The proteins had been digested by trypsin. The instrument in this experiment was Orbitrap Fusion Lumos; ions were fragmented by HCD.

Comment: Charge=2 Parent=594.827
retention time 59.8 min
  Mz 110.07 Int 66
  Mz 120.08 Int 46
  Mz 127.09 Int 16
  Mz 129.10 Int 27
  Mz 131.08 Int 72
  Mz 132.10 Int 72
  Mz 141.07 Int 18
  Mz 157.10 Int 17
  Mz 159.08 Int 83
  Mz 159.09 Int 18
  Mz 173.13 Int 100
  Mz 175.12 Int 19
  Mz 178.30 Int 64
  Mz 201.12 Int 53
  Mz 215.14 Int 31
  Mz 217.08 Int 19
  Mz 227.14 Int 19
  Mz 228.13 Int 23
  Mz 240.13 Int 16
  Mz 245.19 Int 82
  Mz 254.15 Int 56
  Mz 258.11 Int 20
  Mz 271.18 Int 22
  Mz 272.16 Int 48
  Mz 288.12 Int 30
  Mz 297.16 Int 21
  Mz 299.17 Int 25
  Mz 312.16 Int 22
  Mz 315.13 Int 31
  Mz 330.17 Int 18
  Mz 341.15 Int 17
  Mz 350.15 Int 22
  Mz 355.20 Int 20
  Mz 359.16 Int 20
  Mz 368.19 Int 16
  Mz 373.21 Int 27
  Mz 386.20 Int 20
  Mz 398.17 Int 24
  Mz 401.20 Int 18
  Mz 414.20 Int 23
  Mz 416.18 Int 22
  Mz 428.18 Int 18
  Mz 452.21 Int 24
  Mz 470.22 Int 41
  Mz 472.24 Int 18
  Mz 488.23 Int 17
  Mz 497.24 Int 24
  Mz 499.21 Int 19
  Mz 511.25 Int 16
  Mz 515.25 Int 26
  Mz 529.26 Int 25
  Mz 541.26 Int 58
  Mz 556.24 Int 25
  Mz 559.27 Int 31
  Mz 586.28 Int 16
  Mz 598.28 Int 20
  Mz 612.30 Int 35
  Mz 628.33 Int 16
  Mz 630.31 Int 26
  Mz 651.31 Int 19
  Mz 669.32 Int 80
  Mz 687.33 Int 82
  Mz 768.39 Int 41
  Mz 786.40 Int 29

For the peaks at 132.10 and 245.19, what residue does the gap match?
Gap: 113.09 | Match: leucine or isoleucine (L/I) | Residue mass: 113.08

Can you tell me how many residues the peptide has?
A total of 13 residues.

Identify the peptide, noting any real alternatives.
SALTDAAGVASLL
Confidence: firm, 99%

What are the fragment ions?
129.10 -> int(GV-CO) | 131.08 -> a2 | 132.10 -> y1 | 141.07 -> b2-H2O | 157.10 -> int(GV) | 159.08 -> b2 | 173.13 -> int(SL-CO) | 201.12 -> int(SL) | 215.14 -> int(LT) | 217.08 -> int(TD) | 228.13 -> int(AGV) | 245.19 -> y2 | 254.15 -> b3-H2O | 258.11 -> int(DAA) | 272.16 -> b3 | 288.12 -> int(TDA) | 299.17 -> int(AAGV) | 312.16 -> int(LTD-H2O) | 315.13 -> int(DAAG) | 330.17 -> int(LTD) | 355.20 -> b4-H2O | 359.16 -> int(TDAA) | 373.21 -> b4 | 401.20 -> int(ALTD) | 470.22 -> b5-H2O | 488.23 -> b5 | 541.26 -> b6-H2O | 559.27 -> b6 | 612.30 -> b7-H2O | 630.31 -> b7 | 669.32 -> b8-H2O | 687.33 -> b8 | 768.39 -> b9-H2O | 786.40 -> b9

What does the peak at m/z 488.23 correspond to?
Ion b5 is the peak at m/z 488.23: the first 5 residues (SALTD), charge 1+.

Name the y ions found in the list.
y1 and y2.

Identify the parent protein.
Heat shock protein 60 (O3P69_005187, A0AAW0UB63), residues 579 to 591; number of other genes with the same peptide: 1.

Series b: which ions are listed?
b2, b3, b4, b5, b6, b7, b8 and b9.